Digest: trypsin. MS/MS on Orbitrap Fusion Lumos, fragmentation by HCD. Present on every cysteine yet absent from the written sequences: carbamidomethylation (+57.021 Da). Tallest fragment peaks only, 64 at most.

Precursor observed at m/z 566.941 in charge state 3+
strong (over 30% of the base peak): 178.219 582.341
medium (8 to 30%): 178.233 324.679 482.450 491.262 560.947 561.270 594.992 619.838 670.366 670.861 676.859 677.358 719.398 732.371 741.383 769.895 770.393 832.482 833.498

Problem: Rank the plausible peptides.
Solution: CGEDYK[+114.0429]LHFIFR, probability 0.99

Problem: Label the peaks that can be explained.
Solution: 582.34: y(4), 719.40: y(5), 832.48: y(6), 676.86: y(9)++, 741.38: y(10)++, 769.90: y(11)++, 732.37: y(10)-H2O++, 561.27: parent-NH3+++, 677.36: y(9)++ isotope, 770.39: y(11)++ isotope

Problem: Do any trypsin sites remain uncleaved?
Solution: None.

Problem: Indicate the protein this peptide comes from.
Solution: Calnexin (CANX, P27824), residues 194 to 205; it is shared, with other genes numbering 1.

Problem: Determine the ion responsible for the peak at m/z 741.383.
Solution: The ion observed at m/z 741.383 is y(10)++. It represents the last 10 residues (EDYKLHFIFR), charge 2+.

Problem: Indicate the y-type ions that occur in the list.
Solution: y4, y5, y6, y9, y10 and y11.